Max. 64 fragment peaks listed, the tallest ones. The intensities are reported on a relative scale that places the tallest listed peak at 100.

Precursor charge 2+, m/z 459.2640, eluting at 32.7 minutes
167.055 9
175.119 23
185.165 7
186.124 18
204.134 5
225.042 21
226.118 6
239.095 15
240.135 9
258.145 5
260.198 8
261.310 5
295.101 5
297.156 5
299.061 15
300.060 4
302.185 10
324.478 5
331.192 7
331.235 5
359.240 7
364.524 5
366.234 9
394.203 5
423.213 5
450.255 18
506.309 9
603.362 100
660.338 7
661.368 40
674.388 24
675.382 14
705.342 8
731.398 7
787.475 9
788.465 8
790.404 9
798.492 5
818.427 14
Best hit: EGKPFAIR
Chance of being right: 0.99
Theoretical neutral mass: 916.5131 Da
Error: +0.4 ppm
Explained intensity: 41%
Organism: Aquifex aeolicus
Order not fixed by the main ion series: E1-G2, A6-I7
Peaks accounted for:
| m/z | ion |
|---|---|
| 603.362 | y5 |
| 175.119 | y1 |
| 450.255 | p-H2O²⁺ |
| 186.124 | int GK |
| 302.185 | y5²⁺ |
| 366.234 | y6²⁺ |
| 506.309 | y4 |
| 359.240 | y3 |
| 297.156 | b3-H2O |

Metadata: Source organism: Aquifex aeolicus. Experimental condition: strain: VF5; material: cells; medium: SME mineral medium with H2/CO2 and thiosulfate; time: late exponential phase; extract: soluble fraction. The protease used was trypsin. Fragment spectra were generated by HCD and measured on Q Exactive.